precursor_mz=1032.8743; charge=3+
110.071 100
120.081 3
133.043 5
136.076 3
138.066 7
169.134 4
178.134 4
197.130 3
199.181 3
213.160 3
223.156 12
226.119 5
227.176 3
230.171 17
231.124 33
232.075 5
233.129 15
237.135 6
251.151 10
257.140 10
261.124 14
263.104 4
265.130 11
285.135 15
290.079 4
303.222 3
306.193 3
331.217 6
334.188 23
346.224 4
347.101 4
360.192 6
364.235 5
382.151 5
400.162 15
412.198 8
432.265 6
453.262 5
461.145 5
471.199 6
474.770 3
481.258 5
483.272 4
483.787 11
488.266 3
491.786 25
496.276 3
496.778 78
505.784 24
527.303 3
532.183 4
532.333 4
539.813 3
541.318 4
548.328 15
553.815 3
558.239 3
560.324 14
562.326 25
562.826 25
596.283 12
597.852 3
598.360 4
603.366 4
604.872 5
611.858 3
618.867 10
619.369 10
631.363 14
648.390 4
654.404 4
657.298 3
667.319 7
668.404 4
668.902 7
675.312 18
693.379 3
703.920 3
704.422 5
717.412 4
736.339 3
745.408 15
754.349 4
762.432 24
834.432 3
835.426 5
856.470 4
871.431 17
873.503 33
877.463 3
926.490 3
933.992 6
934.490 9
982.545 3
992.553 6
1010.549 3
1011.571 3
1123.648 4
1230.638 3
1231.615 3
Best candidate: TTQANK(tmt)HIIVAC(cam)EGNPYVPVHFDASV
Probability correct: 75%
Observed mass: 3095.601 Da
Fragment ions:
| m/z | ion |
|---|---|
| 675.312 | y6 |
| 871.431 | y8 |
| 873.503 | b6 |
| 1010.549 | b7 |
| 505.784 | b7^2 |
| 1123.648 | b8 |
| 562.326 | b8^2 |
| 618.867 | b9^2 |
| 668.404 | b10^2 |
| 703.920 | b11^2 |
| 933.992 | b15^2 |
| 657.298 | y6-18 |
| 856.470 | b6-17 |
| 992.553 | b7-18 |
| 496.778 | b7-18^2 |
| 553.815 | b8-17^2 |
| 334.188 | int(PVH) |
| 347.101 | int(C(cam)EG) |
| 360.192 | int(PYV) |
| 364.235 | int(HII) |
| 400.162 | int(HFD) |
| 461.145 | int(C(cam)EGN) |
| 471.199 | int(HFDA) |
| 481.258 | int(PVHF) |
| 596.283 | int(PVHFD) |
| 667.319 | int(PVHFDA) |
| 693.379 | int(PYVPVH) |
| 110.071 | immonium H |
| 120.081 | immonium F |
| 133.043 | immonium C(cam) |
| 136.076 | immonium Y |
| 230.171 | whole tag |
| 562.826 | b8^2 13C |
| 619.369 | b9^2 13C |
| 668.902 | b10^2 13C |
| 934.490 | b15^2 13C |

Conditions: Taxon: Mus musculus. The sample: strain: C3H/10T1/2; material: cell lysate; extract: 4xS1m aptamer RNA pulldown, RNase A eluate. Peptides were produced with trypsin as the protease. Fragmentation: HCD; instrument: LTQ Orbitrap Elite.